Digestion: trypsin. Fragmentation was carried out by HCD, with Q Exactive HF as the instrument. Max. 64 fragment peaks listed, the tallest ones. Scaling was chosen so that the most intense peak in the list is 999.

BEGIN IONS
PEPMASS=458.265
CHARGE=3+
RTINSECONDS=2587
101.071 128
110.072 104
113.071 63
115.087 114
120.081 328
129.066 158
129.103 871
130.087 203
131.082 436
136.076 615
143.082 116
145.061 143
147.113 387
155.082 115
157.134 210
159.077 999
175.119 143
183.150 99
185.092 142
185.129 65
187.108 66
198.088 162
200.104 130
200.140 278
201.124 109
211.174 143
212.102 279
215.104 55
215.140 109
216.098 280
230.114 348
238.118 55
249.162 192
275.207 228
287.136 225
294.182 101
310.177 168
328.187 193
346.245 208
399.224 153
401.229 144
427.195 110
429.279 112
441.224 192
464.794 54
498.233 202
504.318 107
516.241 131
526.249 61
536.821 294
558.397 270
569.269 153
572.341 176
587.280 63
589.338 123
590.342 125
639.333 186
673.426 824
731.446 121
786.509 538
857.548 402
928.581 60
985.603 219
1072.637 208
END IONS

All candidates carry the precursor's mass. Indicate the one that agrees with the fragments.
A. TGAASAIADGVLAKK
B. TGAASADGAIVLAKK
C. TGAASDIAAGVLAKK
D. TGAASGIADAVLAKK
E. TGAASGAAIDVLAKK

(E)
How many b and y ions does each candidate match? 10 for A, 10 for B, 10 for C, 12 for D and 18 for E.

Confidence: 99%
Assignments: [(101.071, "internal GA-28"), (115.087, "internal AA-28"), (129.066, "internal GA"), (129.103, "y1-18"), (130.087, "y1-17"), (131.082, "a2"), (143.082, "internal AA"), (145.061, "internal SG"), (147.113, "y1"), (157.134, "internal AI-28"), (159.077, "b2"), (185.129, "internal AI"), (187.108, "internal DV-28"), (198.088, "internal ASG-18"), (200.104, "internal GAA"), (200.140, "internal AK"), (212.102, "b3-18"), (215.104, "internal DV"), (216.098, "internal ASG"), (230.114, "b3"), (275.207, "y2"), (287.136, "internal GAAS"), (328.187, "internal IDV"), (346.245, "y3"), (399.224, "internal AIDV"), (427.195, "b6-18"), (429.279, "y8(2+)"), (464.794, "y9(2+)"), (498.233, "b7-18"), (516.241, "b7"), (536.821, "y11(2+)"), (558.397, "y5"), (569.269, "b8-18"), (572.341, "y12(2+)"), (587.280, "b8"), (673.426, "y6"), (786.509, "y7"), (857.548, "y8"), (928.581, "y9"), (985.603, "y10"), (1072.637, "y11")]